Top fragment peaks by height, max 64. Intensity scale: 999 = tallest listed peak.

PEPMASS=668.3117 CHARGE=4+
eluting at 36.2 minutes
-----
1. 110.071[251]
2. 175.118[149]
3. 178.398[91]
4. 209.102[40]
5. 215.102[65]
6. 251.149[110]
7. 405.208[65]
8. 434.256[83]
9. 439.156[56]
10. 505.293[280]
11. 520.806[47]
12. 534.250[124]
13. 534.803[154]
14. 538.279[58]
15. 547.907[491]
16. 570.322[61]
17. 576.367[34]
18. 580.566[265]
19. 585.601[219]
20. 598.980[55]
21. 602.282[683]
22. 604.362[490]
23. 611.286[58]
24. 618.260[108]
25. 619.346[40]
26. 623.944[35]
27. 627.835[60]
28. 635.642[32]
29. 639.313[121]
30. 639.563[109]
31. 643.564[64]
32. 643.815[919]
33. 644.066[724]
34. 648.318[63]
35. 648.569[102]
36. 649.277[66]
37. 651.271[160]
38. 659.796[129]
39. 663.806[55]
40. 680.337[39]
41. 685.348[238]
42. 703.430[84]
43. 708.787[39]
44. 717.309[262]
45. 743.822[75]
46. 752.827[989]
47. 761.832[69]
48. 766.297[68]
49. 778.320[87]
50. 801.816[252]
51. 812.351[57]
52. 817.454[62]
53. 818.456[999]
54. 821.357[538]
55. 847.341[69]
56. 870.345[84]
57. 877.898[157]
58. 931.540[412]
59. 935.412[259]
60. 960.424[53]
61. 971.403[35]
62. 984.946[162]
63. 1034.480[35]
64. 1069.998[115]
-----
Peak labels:
175.118	y1
405.208	y3
534.250	y4
649.277	y5
778.320	y6
651.271	y10^2
708.787	y11^2
766.297	y12^2
801.816	y13^2
870.345	y14^2
580.566	y14^3
618.260	y15^3
434.256	b1
505.293	b2
604.362	b3
703.430	b4
818.456	b5
931.540	b6
534.803	b7^2
570.322	b8^2
627.835	b9^2
685.348	b10^2
538.279	b12^3
847.341	y7-H3PO4
960.424	y8-H3PO4
602.282	y10-H3PO4^2
659.796	y11-H3PO4^2
717.309	y12-H3PO4^2
752.827	y13-H3PO4^2
821.357	y14-H3PO4^2
877.898	y15-H3PO4^2
935.412	y16-H3PO4^2
984.946	y17-H3PO4^2
1034.480	y18-H3PO4^2
1069.998	y19-H3PO4^2
576.367	a3
643.815	precursor-H3PO4^4
663.806	precursor-H2O^4
209.102	int(HA)
215.102	int(VD)
251.149	int(LH)
439.156	int(HADD)
110.071	immonium H
644.066	precursor-H3PO4^4 M+1
Putative peptide: [+304.2071]-EAVVDLHADDSRIS[+79.9663]EDETER, probability 95%
Chemical formula: C100[13C]7H174N29[15N]2O46P
Calculated monoisotopic mass: 2669.2142 Da
Cleavages seen: 16 of 19
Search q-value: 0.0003
From protein: Apoptotic chromatin condensation inducer in the nucleus (ACIN1, Q9UKV3)
Position in protein: 885-904
Species: Homo sapiens
Measured neutral mass: 2669.218 Da

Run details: Taxon: Homo sapiens. Recorded for this sample: extract: phosphopeptide enrichment (Fe-NTA). The protease here was trypsin. MS/MS on Orbitrap Fusion Lumos, fragmentation by HCD.